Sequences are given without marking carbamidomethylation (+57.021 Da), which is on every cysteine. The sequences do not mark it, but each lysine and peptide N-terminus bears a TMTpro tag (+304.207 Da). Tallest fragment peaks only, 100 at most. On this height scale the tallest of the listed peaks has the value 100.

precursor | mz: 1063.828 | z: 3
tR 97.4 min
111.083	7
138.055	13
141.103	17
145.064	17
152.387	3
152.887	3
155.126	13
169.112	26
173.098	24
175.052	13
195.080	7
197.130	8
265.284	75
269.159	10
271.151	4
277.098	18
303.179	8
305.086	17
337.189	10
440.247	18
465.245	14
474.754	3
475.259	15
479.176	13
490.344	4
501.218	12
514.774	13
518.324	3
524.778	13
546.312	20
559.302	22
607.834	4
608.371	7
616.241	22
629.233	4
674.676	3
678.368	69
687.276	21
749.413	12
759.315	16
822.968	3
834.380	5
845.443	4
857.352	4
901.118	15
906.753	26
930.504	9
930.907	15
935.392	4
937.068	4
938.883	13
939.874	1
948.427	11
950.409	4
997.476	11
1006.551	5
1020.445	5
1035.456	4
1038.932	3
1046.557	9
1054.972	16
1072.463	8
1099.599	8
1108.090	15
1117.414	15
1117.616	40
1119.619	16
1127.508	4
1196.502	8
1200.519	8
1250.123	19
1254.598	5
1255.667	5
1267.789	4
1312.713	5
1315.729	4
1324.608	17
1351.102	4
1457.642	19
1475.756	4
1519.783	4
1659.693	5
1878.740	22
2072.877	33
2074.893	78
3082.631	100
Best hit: NVCPATVAPVCGSDASTYSNECELQR (0.90)
Bonds covered: 11 of 25
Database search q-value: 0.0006
Observed mass: 3188.462 Da
Fragment annotation: 303.179: y2, 518.324: b2, 678.368: b3, 834.380: y6, 938.883: y16^2, 948.427: y7, 1035.456: y8, 1046.557: b7, 1072.463: y19^2, 1099.599: b8-H2O, 1117.616: b8, 1457.642: y12, 1659.693: y14, 2072.877: y18

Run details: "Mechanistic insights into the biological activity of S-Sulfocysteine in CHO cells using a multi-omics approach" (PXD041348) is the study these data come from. Sample organism: Cricetulus griseus. Conditions of this sample: run type: fraction series; strain: CHO-K1 GS; material: cells; extract: tryptic peptides, high pH reversed-phase fraction; fraction: fraction 2. The proteins underwent trypsin digestion. The peptides were measured on timsTOF Pro.